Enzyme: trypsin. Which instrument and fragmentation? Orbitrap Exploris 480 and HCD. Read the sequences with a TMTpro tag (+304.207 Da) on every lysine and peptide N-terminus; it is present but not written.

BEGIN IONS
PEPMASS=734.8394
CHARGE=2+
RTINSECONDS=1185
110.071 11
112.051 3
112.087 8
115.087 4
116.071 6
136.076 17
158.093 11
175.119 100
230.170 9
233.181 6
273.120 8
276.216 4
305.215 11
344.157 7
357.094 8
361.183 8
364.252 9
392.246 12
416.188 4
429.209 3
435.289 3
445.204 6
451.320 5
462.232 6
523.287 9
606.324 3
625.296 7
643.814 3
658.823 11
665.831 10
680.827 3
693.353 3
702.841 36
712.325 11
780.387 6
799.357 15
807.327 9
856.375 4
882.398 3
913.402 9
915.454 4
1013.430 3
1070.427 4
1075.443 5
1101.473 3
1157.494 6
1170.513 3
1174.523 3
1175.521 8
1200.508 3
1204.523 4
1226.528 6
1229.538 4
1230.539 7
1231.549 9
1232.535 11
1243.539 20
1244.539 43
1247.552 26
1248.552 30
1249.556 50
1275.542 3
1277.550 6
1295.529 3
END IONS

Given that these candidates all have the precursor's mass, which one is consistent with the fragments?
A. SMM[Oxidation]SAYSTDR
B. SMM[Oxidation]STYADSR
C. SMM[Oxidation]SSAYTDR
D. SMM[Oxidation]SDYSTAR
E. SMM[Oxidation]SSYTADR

Option E: SMM[Oxidation]SSYTADR. In terms of matched b and y ions, the counts are 5 for A, 5 for B, 6 for C, 5 for D and 8 for E.

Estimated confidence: very high, 98%
Fragment ions:
112.087 immonium R-NH3
136.076 immonium Y
158.093 y1-NH3
175.119 y1
273.120 y2-NH3
305.215 intact tag
344.157 y3-NH3
361.183 y3
364.252 a1
392.246 b1
445.204 y4-NH3
462.232 y4
523.287 b2
606.324 b3-CH4SO
625.296 y5
693.353 b4-CH4SO
702.841 precursor-CH4SO^2+
712.325 y6
780.387 b5-CH4SO
799.357 y7
882.398 y8-CH4SO
1013.430 y9-CH4SO